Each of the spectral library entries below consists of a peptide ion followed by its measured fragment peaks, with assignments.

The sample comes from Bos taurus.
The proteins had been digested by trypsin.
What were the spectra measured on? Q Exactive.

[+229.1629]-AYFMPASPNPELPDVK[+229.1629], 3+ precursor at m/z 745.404
101.07 71
102.06 72 immonium E
104.05 98 immonium M
110.07 484
120.08 424 immonium F
133.04 117
136.08 281 immonium Y
141.10 116 PA-CO internal
155.08 78
159.09 99
167.08 195 SP-H2O internal
169.10 157 PA internal
173.13 65
173.15 50
175.12 62
175.16 55
183.15 68 LP-CO internal
184.11 120 PN-CO internal
185.09 126 SP internal
188.16 71
195.08 76
199.11 336 PE-CO internal
211.14 52 LP internal
212.10 577 PN internal
213.09 152 PD internal
227.10 720 PE internal
230.17 910 cleaved tag
238.12 105 PAS-H2O internal
248.18 819
256.13 103 PAS internal
273.21 74 a1
301.21 205 b1
307.65 50
340.19 180 PEL internal
341.15 105 NPE internal
344.22 168 y4^2+
376.28 488 y1
438.20 89 PNPE internal
456.80 58
464.27 254 b2
473.33 195
475.34 535 y2
512.85 118
515.30 59
543.33 93
544.32 88
583.34 112 a3
590.37 160 y3
611.34 513 b3
628.36 53
686.42 52
687.42 999 y4
714.38 102 a4
742.38 687 b4
800.51 127 y5
810.48 65
814.43 53
889.42 67
910.47 175 b6
969.50 76 a7
979.49 73 b7-H2O
997.50 240 b7
1026.60 118 y7
1208.60 89 b9
Confidence: 99%

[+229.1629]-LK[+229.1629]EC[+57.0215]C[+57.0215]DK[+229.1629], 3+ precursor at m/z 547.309
100.10 37
102.06 45 immonium E
110.07 266
133.04 50 immonium C(cam)
136.08 125
155.08 83
156.12 46
157.13 36
158.09 48
158.13 46
173.15 71
175.12 143
175.16 90
186.15 55
188.16 115
222.16 166
229.17 51
230.17 999 cleaved tag
236.16 40
248.18 293
273.21 35
284.12 35
301.21 65
315.26 78 a1
329.24 32
343.25 87 b1
350.76 41 b2^2+
376.28 367 y1
400.28 35
401.28 43
415.28 56 b3^2+
434.22 71
457.30 83
481.30 34
491.30 61 y2
541.64 44 precursor-NH3^3+
543.39 32
544.29 48
561.32 39
571.28 41
572.36 65
600.36 124
632.83 163 b6^2+
641.83 98
649.34 97 y6^2+
651.34 60 y3
672.44 35
705.88 115
732.88 42
733.39 74
741.40 93
741.90 732
742.40 732
758.39 73
811.36 99 y4
940.40 75 y5
944.44 59
1107.52 67
1125.52 38
1140.54 34
1253.63 44
1308.64 37
1325.66 197
1329.68 115
Confidence: 99%

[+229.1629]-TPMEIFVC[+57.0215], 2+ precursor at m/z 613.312
102.06 48 immonium E
103.05 62
110.07 47
116.02 86
120.08 999 immonium F
133.04 203 immonium C(cam)
136.08 96
144.01 21
159.09 26
162.02 242
173.15 20
175.12 41
175.16 27
179.05 861 y1
188.16 18
200.64 32
201.11 20 PM-CO internal
213.09 36
215.14 25
219.15 71 FV-CO internal
229.10 29 PM internal
230.17 284 cleaved tag
233.17 18 IF-CO internal
237.17 36
247.14 19 FV internal
248.18 26
261.16 18 IF internal
263.08 28
278.12 198 y2
287.19 57
303.22 67 a1
315.26 18
331.22 263 b1
342.13 28
343.25 22
344.68 18
358.14 61 PME internal
360.10 47
372.28 19
376.28 95
378.11 23
400.28 61 a2
425.17 18
431.14 31
443.18 21
471.23 23 PMEI internal
471.35 19
473.33 187
499.34 75
531.32 27 a3
559.31 89 b3
591.37 26
660.36 111 a4
687.35 34
688.35 737 b4
738.44 32
765.11 17
773.44 72 a5
800.44 30
801.44 418 b5
920.51 55 a6
948.51 171 b6
1068.62 36
1070.64 31
Confidence: 99%